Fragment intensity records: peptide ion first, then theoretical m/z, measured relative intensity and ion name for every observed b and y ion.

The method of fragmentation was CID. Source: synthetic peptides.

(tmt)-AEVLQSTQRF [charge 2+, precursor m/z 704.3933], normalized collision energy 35
301.207|160 "b1"
322.187|60 "y2"
430.250|540 "b2"
450.246|50 "y3"
529.318|520 "b3"
551.294|60 "y4"
621.854|1000 "b9(2+)"
638.326|190 "y5"
642.402|480 "b4"
766.384|210 "y6"
770.461|550 "b5"
857.493|180 "b6"
879.468|390 "y7"
958.541|110 "b7"
978.537|460 "y8"
1086.599|110 "b8"
1107.579|250 "y9"

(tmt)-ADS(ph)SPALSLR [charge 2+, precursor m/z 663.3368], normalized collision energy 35
288.203|40 "y2"
301.207|80 "b1"
375.235|150 "y3"
416.234|760 "b2"
488.319|70 "y4"
559.356|60 "y5"
583.233|80 "b3"
656.409|290 "y6"
743.441|1000 "y7"
767.317|20 "b5"
838.355|60 "b6"
910.439|350 "y8"
951.439|160 "b7"
1025.466|30 "y9"
1038.471|10 "b8"
1151.555|40 "b9"

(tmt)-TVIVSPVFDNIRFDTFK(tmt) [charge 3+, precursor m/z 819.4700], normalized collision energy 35
331.218|100 "b1"
376.276|90 "y1"
430.286|190 "b2"
521.798|20 "y6(2+)"
523.344|60 "y2"
543.370|240 "b3"
578.340|40 "y7(2+)"
624.392|480 "y3"
635.361|1000 "y8(2+)"
642.439|230 "b4"
692.875|30 "y9(2+)"
729.471|210 "b5"
739.419|70 "y4"
766.409|20 "y10(2+)"
785.961|90 "b12(2+)"
859.496|20 "b13(2+)"
864.470|130 "y12(2+)"
886.487|130 "y5"
907.986|200 "y13(2+)"
917.009|360 "b14(2+)"
925.592|70 "b7"
957.520|200 "y14(2+)"
967.533|40 "b15(2+)"
1014.062|210 "y15(2+)"
1041.067|30 "b16(2+)"
1042.588|20 "y6"
1063.596|170 "y16(2+)"
1072.660|30 "b8"
1187.687|250 "b9"
1269.715|20 "y8"
1301.730|20 "b10"
1414.814|10 "b11"
1531.811|10 "y10"
1570.915|10 "b12"
1727.932|20 "y12"
1814.964|20 "y13"